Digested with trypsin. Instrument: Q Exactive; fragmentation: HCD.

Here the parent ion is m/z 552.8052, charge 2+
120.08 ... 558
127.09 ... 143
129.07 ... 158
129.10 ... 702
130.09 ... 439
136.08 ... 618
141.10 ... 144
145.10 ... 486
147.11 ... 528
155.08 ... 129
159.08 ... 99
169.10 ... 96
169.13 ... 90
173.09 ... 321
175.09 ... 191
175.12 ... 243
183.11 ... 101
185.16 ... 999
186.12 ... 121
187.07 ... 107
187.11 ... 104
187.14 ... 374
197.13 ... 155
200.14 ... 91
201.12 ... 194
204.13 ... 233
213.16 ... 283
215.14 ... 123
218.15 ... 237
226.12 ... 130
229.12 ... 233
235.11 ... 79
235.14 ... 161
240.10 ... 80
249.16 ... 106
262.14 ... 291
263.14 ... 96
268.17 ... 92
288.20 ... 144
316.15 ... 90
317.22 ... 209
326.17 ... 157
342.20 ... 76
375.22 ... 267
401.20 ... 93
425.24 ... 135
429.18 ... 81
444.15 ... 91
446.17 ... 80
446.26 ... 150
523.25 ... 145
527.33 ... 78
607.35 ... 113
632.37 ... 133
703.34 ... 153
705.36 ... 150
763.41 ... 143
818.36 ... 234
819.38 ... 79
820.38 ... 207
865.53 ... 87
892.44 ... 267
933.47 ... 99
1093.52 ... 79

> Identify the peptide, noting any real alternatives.
LVEMSVELGK
Assignment confidence: strong
Runners-up: -

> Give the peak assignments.
y1-H2O (129.10); y1-NH3 (130.09); y1 (147.11); a2 (185.16); y2-H2O (186.12); y2-NH3 (187.11); y2 (204.13); b2 (213.16); int(SVE) (316.15); y3 (317.22); b3 (342.20); y4 (446.26); y7 (763.41); y8 (892.44)

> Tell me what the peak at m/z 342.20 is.
m/z 342.20, ion b3, the first 3 residues (LVE), charge 1+.

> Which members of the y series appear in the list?
y1, y2, y3, y4, y7 and y8.